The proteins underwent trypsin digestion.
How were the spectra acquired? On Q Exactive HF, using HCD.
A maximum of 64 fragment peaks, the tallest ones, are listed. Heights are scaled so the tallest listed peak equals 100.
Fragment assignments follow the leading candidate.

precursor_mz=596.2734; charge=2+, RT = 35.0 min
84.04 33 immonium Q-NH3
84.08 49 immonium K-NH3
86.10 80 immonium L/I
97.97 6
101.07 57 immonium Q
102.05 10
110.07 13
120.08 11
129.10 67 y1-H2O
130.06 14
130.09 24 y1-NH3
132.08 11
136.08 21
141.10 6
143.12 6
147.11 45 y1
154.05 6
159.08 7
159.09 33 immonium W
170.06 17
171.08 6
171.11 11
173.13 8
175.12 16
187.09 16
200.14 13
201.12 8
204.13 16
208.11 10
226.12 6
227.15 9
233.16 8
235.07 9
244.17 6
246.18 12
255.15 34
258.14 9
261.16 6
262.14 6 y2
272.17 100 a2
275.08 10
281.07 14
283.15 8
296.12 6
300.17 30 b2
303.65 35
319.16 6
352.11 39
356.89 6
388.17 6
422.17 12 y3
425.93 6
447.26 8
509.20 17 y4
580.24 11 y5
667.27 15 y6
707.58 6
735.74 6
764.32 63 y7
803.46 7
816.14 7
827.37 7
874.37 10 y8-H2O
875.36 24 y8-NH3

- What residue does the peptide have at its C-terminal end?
  Residue: lysine (K).

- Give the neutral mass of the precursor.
  The m/z less the proton mass (1.00728), all multiplied by 2, is 1190.532 Da.

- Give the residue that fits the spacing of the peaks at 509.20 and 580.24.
  Taking the difference yields 71.04, in agreement with alanine (A), residue mass 71.04.

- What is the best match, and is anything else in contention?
  WIQPSASC(cam)DK [almost certain]

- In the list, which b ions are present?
  b2.